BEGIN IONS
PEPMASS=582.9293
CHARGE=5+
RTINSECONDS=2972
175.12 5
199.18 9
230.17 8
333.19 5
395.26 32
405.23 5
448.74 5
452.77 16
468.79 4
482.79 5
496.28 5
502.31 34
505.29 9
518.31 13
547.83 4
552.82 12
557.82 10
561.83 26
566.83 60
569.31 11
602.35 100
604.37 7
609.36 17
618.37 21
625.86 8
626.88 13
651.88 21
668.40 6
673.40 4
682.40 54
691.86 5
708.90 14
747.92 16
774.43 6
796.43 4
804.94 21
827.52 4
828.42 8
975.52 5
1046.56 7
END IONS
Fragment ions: y1 +R at 175.12, y3 +TG at 333.19, y5²⁺ +K[TMT6plex]V at 395.26, y6²⁺ +D at 452.77, y7²⁺ +V at 502.31, y8²⁺ +E at 566.83, y9²⁺ +A at 602.35, y10²⁺ +V at 651.88, y11²⁺ +N at 708.90, y12²⁺ +M at 774.43, b6 at 827.52, b7²⁺ +H at 482.79, b8²⁺ +A at 518.31, b9²⁺ +S at 561.83, b10²⁺ +I at 618.37, b11²⁺ +Q at 682.40, b12²⁺ +M at 747.92, b13²⁺ +N at 804.94, y8-H2O²⁺ at 557.82, b9-H2O²⁺ at 552.82, b10-H2O²⁺ at 609.36, b11-H2O²⁺ at 673.40, b13-NH3²⁺ at 796.43, a2 at 199.18, whole tag at 230.17
Proposed peptides:
#1 IIGAK[TMT6plex]DHASIQMNVAEVDK[TMT6plex]VTGR, probability 0.99
Mods: a TMT 6/10/11-plex tag on K5 and a TMT 6/10/11-plex tag on K19
Monoisotopic mass: 2909.6163 Da
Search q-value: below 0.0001
Source protein: Small ribosomal subunit protein eS21 (RPS21, P63220)
Taxon: Homo sapiens
Precursor neutral mass: 2909.610 Da

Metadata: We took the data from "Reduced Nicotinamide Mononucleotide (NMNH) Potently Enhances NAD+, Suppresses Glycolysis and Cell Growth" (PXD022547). Origin (species): Homo sapiens. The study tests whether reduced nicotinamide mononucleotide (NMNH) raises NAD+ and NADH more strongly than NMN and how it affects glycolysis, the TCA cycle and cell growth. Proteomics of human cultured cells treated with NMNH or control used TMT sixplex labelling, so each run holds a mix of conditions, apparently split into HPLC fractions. Recorded for this sample: material: cultured cells. Cleaved with trypsin. The fragmentation method was HCD, and the measurements were made on Orbitrap Fusion Lumos.